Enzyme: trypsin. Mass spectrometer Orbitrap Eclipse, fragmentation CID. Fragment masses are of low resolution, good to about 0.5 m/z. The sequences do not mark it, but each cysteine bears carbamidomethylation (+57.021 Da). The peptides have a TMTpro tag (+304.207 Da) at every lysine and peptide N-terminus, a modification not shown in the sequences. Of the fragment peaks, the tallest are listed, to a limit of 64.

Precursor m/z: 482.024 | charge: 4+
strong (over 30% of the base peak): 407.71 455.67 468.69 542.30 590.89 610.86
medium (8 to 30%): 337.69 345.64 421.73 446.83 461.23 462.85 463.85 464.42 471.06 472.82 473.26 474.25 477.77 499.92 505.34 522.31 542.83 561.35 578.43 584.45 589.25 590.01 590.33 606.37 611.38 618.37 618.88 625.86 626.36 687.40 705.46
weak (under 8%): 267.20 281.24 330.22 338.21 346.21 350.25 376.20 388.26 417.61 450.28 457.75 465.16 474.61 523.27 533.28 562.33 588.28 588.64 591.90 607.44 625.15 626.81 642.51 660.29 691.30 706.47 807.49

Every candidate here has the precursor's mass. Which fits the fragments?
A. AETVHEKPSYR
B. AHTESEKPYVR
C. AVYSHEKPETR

A fits best.

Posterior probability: 99%
Matched peaks: y2 338.21, b1 376.20, y7³⁺ 407.71, b5²⁺ 421.73, b2 505.34, y4 522.31, y4 isotope 523.27, y6²⁺ 542.30, b3 606.37, b3 isotope 607.44, y7²⁺ 610.86, b4-H2O 687.40, b4 705.46, b4 isotope 706.47